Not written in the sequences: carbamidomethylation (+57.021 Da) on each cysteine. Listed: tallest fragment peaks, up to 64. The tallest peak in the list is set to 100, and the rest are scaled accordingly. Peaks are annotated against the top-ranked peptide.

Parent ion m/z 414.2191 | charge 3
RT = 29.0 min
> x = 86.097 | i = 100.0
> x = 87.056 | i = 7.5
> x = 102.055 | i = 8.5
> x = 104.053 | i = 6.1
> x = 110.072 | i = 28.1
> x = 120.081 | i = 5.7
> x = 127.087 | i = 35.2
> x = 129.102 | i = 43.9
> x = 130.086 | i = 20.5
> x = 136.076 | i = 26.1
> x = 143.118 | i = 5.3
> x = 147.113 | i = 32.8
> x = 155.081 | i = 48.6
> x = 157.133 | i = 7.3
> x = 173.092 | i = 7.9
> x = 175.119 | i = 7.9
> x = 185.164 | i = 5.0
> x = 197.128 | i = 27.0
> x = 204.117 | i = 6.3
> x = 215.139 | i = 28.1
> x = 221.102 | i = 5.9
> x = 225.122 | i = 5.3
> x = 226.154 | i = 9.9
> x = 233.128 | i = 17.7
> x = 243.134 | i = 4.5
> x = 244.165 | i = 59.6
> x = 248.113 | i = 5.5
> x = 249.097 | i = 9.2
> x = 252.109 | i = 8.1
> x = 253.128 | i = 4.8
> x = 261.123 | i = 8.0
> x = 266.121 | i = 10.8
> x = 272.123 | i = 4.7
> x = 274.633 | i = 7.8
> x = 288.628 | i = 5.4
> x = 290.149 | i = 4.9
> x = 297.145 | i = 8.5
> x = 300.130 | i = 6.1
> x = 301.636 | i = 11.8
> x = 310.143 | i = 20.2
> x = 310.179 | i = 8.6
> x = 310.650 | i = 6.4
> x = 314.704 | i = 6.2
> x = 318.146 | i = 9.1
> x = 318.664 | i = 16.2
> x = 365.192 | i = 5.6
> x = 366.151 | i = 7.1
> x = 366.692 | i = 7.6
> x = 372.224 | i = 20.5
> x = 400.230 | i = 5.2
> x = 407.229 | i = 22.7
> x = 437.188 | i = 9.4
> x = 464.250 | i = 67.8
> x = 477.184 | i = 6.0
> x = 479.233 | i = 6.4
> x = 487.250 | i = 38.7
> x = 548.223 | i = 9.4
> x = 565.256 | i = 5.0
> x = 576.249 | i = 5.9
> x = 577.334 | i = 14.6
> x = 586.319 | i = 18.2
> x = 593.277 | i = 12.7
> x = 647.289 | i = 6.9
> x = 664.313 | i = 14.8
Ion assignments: 147.113 is y1; 310.179 is y2; 407.229 is y3; 204.117 is y3(2+); 464.250 is y4; 577.334 is y5; 365.192 is b3; 479.233 is b4; 593.277 is b5; 297.145 is b5(2+); 664.313 is b6; 129.102 is y1-18; 130.086 is y1-17; 576.249 is b5-17; 288.628 is b5-17(2+); 647.289 is b6-17; 300.130 is NNA internal; 318.146 is GPY internal; 366.151 is HNN internal; 437.188 is HNNA internal; 86.097 is imm L/I; 87.056 is imm N; 110.072 is imm H; 136.076 is imm Y
Ranking: {"VQHNNAIGPYK": "near certain, 99%"}
Molecular formula: C55H85N17O16 | Precursor mass error: -0.4 ppm | Explained intensity: 47% | Cleavages seen: 8 of 10 | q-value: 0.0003 | Order not shown by the fragments: V1-H3

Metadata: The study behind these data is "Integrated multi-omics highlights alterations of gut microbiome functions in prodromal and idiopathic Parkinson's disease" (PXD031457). Protease for the digest: trypsin. Data acquired on Q Exactive HF.